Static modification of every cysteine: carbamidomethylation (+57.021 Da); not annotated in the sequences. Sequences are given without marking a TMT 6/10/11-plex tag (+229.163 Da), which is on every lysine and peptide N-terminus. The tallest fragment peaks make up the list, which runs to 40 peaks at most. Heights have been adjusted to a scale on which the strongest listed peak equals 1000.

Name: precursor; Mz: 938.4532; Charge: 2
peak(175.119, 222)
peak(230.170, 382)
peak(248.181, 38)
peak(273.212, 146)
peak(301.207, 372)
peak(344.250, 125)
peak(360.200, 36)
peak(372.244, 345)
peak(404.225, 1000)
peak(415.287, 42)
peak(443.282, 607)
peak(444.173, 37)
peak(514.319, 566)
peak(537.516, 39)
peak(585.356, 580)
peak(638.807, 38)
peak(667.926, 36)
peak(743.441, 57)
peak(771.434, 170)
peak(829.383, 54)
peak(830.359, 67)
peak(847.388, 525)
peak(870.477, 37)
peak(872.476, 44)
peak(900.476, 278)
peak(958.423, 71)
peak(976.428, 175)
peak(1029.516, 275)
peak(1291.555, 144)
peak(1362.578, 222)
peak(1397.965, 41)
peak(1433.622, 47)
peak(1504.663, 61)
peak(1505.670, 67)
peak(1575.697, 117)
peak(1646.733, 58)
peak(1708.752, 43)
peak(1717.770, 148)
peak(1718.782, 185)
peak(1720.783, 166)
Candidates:
1) AAAAAWEEPSSGN[Deamidated]GTAR (confidence 0.98)
Chemical formula: C76[13C]4H123N22[15N]O29 | Precursor error: -2.3 ppm | Bond coverage: 10 of 16 | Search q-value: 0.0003 | From protein: Protein RCC2 (RCC2, Q9P258) | Organism: Homo sapiens | Measured neutral mass: 1874.892 Da | Stretches of unproven order: P9-N13, G14-A16
Peak annotations:
peak(175.119, 222) [y1]
peak(230.170, 382) [whole tag]
peak(248.181, 38) [n/a]
peak(273.212, 146) [a1]
peak(301.207, 372) [b1]
peak(344.250, 125) [a2]
peak(360.200, 36) [n/a]
peak(372.244, 345) [b2]
peak(404.225, 1000) [y4]
peak(415.287, 42) [a3]
peak(443.282, 607) [b3]
peak(444.173, 37) [internal PSSGN[Deamidated]]
peak(514.319, 566) [b4]
peak(537.516, 39) [n/a]
peak(585.356, 580) [b5]
peak(638.807, 38) [n/a]
peak(667.926, 36) [n/a]
peak(743.441, 57) [a6]
peak(771.434, 170) [b6]
peak(829.383, 54) [y9-H2O]
peak(830.359, 67) [y9-NH3]
peak(847.388, 525) [y9]
peak(870.477, 37) [n/a]
peak(872.476, 44) [a7]
peak(900.476, 278) [b7]
peak(958.423, 71) [y10-H2O]
peak(976.428, 175) [y10]
peak(1029.516, 275) [b8]
peak(1291.555, 144) [y12]
peak(1362.578, 222) [y13]
peak(1397.965, 41) [n/a]
peak(1433.622, 47) [y14]
peak(1504.663, 61) [y15]
peak(1505.670, 67) [y15 isotope]
peak(1575.697, 117) [y16]
peak(1646.733, 58) [n/a]
peak(1708.752, 43) [n/a]
peak(1717.770, 148) [n/a]
peak(1718.782, 185) [n/a]
peak(1720.783, 166) [n/a]

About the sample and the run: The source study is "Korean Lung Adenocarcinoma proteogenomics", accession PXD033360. The sample was prepared from Homo sapiens. Sample details: material: lung tissue; clinical group: never-smoker lung adenocarcinoma without EGFR or ALK alteration; extract: tryptic peptides, high-pH reversed-phase fraction, global proteome; fraction: 18. Digestion: trypsin. These are HCD spectra acquired on Q Exactive.